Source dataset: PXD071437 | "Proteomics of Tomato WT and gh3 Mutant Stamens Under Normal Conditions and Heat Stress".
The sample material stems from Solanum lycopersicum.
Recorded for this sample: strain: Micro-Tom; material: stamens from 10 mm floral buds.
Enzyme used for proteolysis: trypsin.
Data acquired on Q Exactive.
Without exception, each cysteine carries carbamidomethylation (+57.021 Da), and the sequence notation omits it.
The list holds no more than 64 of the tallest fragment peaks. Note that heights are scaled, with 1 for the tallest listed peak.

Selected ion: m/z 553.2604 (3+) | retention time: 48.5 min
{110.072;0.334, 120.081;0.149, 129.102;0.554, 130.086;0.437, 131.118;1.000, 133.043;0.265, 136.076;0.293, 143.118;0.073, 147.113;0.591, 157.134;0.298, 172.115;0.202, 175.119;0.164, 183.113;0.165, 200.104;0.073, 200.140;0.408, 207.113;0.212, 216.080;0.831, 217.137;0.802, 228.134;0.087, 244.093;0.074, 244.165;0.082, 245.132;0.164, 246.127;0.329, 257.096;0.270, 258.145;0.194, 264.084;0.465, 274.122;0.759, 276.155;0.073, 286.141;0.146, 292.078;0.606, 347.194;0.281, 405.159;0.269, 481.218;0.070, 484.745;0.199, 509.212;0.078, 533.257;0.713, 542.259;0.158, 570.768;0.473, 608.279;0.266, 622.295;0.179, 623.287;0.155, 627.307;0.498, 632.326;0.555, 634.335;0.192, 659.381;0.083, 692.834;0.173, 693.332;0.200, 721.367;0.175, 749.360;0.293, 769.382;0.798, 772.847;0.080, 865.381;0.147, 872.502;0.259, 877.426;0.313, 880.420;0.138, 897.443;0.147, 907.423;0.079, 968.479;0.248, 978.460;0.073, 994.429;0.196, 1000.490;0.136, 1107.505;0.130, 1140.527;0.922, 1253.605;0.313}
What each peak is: Imm-H = 110.072; y1-H2O = 129.102; y1-NH3 = 130.086; Imm-C(cam) = 133.043; y1 = 147.113; internal AQ = 200.104; internal ML-CO = 217.137; internal GDA = 244.093; internal ML = 245.132; a2 = 246.127; y2-H2O = 258.145; internal CM-CO = 264.084; b2 = 274.122; y2 = 276.155; internal LGD = 286.141; internal CM = 292.078; y3 = 347.194; b3 = 405.159; y9^2 = 484.745; y5 = 533.257; y10^2 = 542.259; y11^2 = 570.768; y12^2 = 627.307; y6 = 632.326; y13^2 = 692.834; y13^2 13C = 693.332; y7 = 769.382; y14^2 = 772.847; y8-NH3 = 880.420; y8 = 897.443; y9 = 968.479; b10-H2O = 1107.505; y11 = 1140.527; y12 = 1253.605
Peptide call: ICMLGDAQHVGEAEK
Confidence: high, 99%
Modifications: only the fixed ones; Calculated mass: 1656.7600 Da; Bond coverage: 13 of 14; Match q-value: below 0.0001; Measured neutral mass: 1656.759 Da; Residues the ladder does not order: G11-E12